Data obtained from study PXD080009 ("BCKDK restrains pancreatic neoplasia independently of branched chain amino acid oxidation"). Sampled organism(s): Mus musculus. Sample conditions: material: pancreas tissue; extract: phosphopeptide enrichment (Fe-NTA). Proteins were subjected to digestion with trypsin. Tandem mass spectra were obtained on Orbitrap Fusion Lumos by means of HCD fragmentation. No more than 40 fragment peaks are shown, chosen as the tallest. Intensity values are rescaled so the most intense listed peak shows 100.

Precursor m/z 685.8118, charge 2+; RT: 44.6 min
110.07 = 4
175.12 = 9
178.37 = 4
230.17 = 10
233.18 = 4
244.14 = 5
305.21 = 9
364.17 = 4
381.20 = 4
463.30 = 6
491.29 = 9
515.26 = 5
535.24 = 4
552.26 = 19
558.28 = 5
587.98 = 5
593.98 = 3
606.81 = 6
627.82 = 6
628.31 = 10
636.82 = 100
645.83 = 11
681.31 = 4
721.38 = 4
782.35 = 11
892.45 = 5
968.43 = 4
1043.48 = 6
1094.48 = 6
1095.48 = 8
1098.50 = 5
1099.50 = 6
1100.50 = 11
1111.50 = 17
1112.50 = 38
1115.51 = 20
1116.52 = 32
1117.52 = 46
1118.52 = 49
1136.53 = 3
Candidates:
  (tmtpro)-WTEGGGHS(ph)R - 99%
Mods: a TMTpro tag on the N-terminus and phosphorylation on S8; Error: -0.7 ppm; Backbone bonds with an ion: 5 of 8; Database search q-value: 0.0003; Species: Mus musculus; Precursor neutral mass: 1369.609 Da
What each peak is:
110.07 immonium H
175.12 y(1)
244.14 y(2)-98
305.21 intact tag
381.20 y(3)-98
463.30 a(1)
491.29 b(1)
515.26 b(7)^2
552.26 y(6)-98
636.82 p-98^2
681.31 y(7)-98
721.38 b(3)
782.35 y(8)-98
892.45 b(6)